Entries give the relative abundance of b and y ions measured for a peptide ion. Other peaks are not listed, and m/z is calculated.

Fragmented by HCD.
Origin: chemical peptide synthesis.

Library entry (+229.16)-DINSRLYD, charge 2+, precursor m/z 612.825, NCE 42
- mass=297.108, height=27 y2
- mass=345.197, height=81 b1
- mass=408.232, height=100 b5(2+)
- mass=458.281, height=58 b2
- mass=464.774, height=12 b6(2+)
- mass=546.306, height=11 b7(2+)
- mass=566.293, height=5 y4
- mass=572.324, height=79 b3
- mass=653.325, height=11 y5
- mass=659.356, height=43 b4
- mass=767.368, height=8 y6
- mass=880.452, height=65 y7

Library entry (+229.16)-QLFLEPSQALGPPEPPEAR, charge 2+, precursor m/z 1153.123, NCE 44
- mass=175.119, height=21 y1
- mass=246.156, height=26 y2
- mass=358.229, height=100 b1
- mass=375.199, height=2 y3
- mass=471.313, height=58 b2
- mass=472.251, height=5 y4
- mass=569.304, height=54 y5
- mass=618.381, height=44 b3
- mass=731.465, height=15 b4
- mass=795.400, height=2 y7
- mass=860.508, height=15 b5
- mass=892.452, height=5 y8
- mass=949.474, height=4 y9
- mass=1044.593, height=1 b7
- mass=1062.558, height=2 y10
- mass=1133.595, height=2 y11
- mass=1445.738, height=6 y14

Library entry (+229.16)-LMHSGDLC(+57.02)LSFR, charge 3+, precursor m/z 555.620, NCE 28
- mass=175.119, height=8 y1
- mass=306.180, height=42 b3(2+)
- mass=322.187, height=4 y2
- mass=341.671, height=4 y5(2+)
- mass=343.254, height=6 b1
- mass=349.696, height=27 b4(2+)
- mass=378.207, height=12 b5(2+)
- mass=398.213, height=4 y6(2+)
- mass=409.219, height=21 y3
- mass=435.721, height=100 b6(2+)
- mass=474.295, height=50 b2
- mass=492.263, height=20 b7(2+)
- mass=522.303, height=27 y4
- mass=527.753, height=5 y9(2+)
- mass=572.278, height=17 b8(2+)
- mass=596.282, height=3 y10(2+)
- mass=611.354, height=21 b3
- mass=628.820, height=4 b9(2+)
- mass=672.336, height=3 b10(2+)
- mass=682.334, height=49 y5
- mass=698.386, height=1 b4
- mass=745.870, height=1 b11(2+)
- mass=795.418, height=26 y6
- mass=870.434, height=6 b6
- mass=910.445, height=12 y7
- mass=967.467, height=22 y8
- mass=983.518, height=3 b7
- mass=1054.499, height=23 y9

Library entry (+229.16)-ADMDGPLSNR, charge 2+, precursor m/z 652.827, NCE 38
- mass=175.119, height=20 y1
- mass=289.162, height=4 y2
- mass=301.207, height=9 b1
- mass=376.194, height=4 y3
- mass=416.234, height=30 b2
- mass=547.275, height=6 b3
- mass=586.331, height=4 y5
- mass=643.352, height=100 y6
- mass=662.302, height=65 b4
- mass=719.323, height=32 b5
- mass=758.379, height=3 y7
- mass=816.376, height=3 b6
- mass=889.420, height=14 y8
- mass=929.460, height=8 b7
- mass=1004.447, height=5 y9
- mass=1016.492, height=3 b8
- mass=1130.535, height=4 b9

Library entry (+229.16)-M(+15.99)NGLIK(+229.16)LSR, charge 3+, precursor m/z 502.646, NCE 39
- mass=175.119, height=100 y1
- mass=262.151, height=10 y2
- mass=366.750, height=5 y4(2+)
- mass=375.235, height=10 y3
- mass=377.206, height=5 b1
- mass=423.292, height=7 y5(2+)
- mass=479.834, height=8 y6(2+)
- mass=491.249, height=3 b2
- mass=508.345, height=16 y7(2+)
- mass=548.270, height=8 b3
- mass=565.366, height=59 y8(2+)
- mass=566.352, height=21 b6(2+)
- mass=622.894, height=5 b7(2+)
- mass=661.354, height=8 b4
- mass=666.410, height=7 b8(2+)
- mass=732.493, height=4 y4
- mass=845.577, height=3 y5
- mass=1131.696, height=5 b6

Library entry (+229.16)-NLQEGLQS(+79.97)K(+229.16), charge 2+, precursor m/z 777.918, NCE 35
- mass=344.213, height=100 b1
- mass=376.276, height=54 y1
- mass=457.297, height=58 b2
- mass=585.356, height=54 b3
- mass=714.398, height=51 b4
- mass=771.420, height=33 b5
- mass=841.438, height=5 y5
- mass=884.504, height=27 b6
- mass=1012.562, height=20 b7

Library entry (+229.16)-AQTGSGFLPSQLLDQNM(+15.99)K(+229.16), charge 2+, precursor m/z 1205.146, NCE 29
- mass=376.276, height=14 y1
- mass=429.266, height=18 b2
- mass=523.311, height=5 y2
- mass=530.314, height=14 b3
- mass=587.335, height=9 b4
- mass=637.354, height=9 y3
- mass=674.367, height=14 b5
- mass=731.389, height=9 b6
- mass=765.413, height=32 y4
- mass=766.421, height=5 y11(2+)
- mass=878.457, height=50 b7
- mass=880.440, height=14 y5
- mass=991.541, height=100 b8
- mass=993.524, height=9 y6
- mass=1106.608, height=5 y7
- mass=1175.626, height=5 b10
- mass=1303.684, height=9 b11
- mass=1416.768, height=9 b12
- mass=1418.751, height=50 y10
- mass=1529.853, height=9 b13
- mass=1531.835, height=9 y11
- mass=1644.879, height=27 b14

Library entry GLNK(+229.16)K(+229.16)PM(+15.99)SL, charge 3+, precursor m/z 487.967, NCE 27
- mass=132.102, height=2 y1
- mass=219.134, height=3 y2
- mass=463.222, height=30 y4
- mass=500.339, height=100 b5(2+)
- mass=589.373, height=2 y6(2+)
- mass=622.383, height=7 b7(2+)
- mass=646.394, height=8 y7(2+)
- mass=820.480, height=3 y5